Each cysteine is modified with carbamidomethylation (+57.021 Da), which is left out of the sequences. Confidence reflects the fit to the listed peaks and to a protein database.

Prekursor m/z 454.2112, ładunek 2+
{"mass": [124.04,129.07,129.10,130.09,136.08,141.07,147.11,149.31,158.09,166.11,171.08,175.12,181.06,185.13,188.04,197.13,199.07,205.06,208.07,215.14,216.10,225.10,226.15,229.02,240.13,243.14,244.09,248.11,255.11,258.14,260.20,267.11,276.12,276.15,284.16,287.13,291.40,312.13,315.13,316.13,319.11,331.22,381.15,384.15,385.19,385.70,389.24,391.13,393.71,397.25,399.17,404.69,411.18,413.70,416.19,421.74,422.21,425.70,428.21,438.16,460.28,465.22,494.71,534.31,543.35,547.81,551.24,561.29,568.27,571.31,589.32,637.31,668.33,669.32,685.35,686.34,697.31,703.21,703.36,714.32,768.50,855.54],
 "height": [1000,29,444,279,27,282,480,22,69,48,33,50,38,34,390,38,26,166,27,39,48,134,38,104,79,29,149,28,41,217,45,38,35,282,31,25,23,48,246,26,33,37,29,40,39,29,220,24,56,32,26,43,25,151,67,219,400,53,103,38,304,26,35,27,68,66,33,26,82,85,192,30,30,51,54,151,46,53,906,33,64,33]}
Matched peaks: 147.11 [y1 +K], 276.15 [y2 +E], 389.24 [y3 +L], 460.28 [y4 +A], 589.32 [y5 +E], 703.36 [y6 +N], 425.70 [y7 2+ +M[+15.9949]], 205.06 [b2 +GM[+15.9949]], 319.11 [b3 +N], 129.10 [y1-H2O], 130.09 [y1-NH3], 258.14 [y2-H2O], 571.31 [y5-H2O], 685.35 [y6-H2O], 686.34 [y6-NH3], 141.07 [b2-CH4SO], 255.11 [b3-CH4SO], 568.27 [b6-CH4SO], 697.31 [b7-CH4SO], 315.13 [NEA internal], 428.21 [NEAL internal]
Proposed sequence: GM[+15.9949]NEALEK (0.99)
Mods: oxidation on M2 | Elemental formula: C36H62N10O15S | Backbone bonds with an ion: 7 of 7 | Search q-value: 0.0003 | Protein match: Neurofilament light polypeptide (NEFL, P07196) | Species: Homo sapiens | Measured neutral mass: 906.408 Da

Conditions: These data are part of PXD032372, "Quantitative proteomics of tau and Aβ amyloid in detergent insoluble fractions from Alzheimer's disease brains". The analysed material came from Homo sapiens. Conditions of this sample: material: frontal cortex; clinical group: Alzheimer's disease. The digest was prepared with trypsin. Acquired on Orbitrap Eclipse with HCD.